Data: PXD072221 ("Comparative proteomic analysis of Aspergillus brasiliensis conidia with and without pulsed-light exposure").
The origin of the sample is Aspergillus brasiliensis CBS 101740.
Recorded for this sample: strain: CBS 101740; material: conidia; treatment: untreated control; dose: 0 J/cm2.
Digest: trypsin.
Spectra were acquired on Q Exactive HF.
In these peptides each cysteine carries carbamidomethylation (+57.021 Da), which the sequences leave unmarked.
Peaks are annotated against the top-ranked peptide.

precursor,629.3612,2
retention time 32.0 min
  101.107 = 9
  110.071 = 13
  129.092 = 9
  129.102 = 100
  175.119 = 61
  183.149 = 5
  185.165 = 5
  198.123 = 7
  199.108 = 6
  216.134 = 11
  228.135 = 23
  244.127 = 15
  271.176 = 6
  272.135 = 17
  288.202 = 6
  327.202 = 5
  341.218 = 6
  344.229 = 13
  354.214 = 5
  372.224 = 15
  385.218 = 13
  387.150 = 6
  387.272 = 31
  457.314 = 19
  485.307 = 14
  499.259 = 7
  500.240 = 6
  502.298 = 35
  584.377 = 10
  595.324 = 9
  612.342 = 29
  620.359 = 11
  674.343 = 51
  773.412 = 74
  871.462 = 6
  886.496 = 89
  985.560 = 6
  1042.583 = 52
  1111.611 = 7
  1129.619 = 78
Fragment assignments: 101.107 (a1) | 175.119 (y1) | 198.123 (b2-H2O) | 199.108 (b2-NH3) | 216.134 (b2) | 244.127 (int(SGV)) | 271.176 (y2-NH3) | 288.202 (y2) | 344.229 (a4) | 354.214 (b4-H2O) | 372.224 (b4) | 387.150 (int(VGDD)) | 387.272 (y3) | 457.314 (a5) | 485.307 (b5) | 502.298 (y4) | 584.377 (b6) | 620.359 (prec-H2O 2+) | 674.343 (y6) | 773.412 (y7) | 871.462 (b9) | 886.496 (y8) | 985.560 (y9) | 1042.583 (y10) | 1111.611 (y11-H2O) | 1129.619 (y11)
Candidate: KSGVIVGDDVLR [99%]
Mods: none | Error: -0.8 ppm | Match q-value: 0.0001 | From protein: Fructose-bisphosphate aldolase (ASPBRDRAFT_115671, A0A1L9UX01) | Taxon: Aspergillus brasiliensis | Precursor neutral mass: 1256.708 Da | Residues the ladder does not order: G7-D8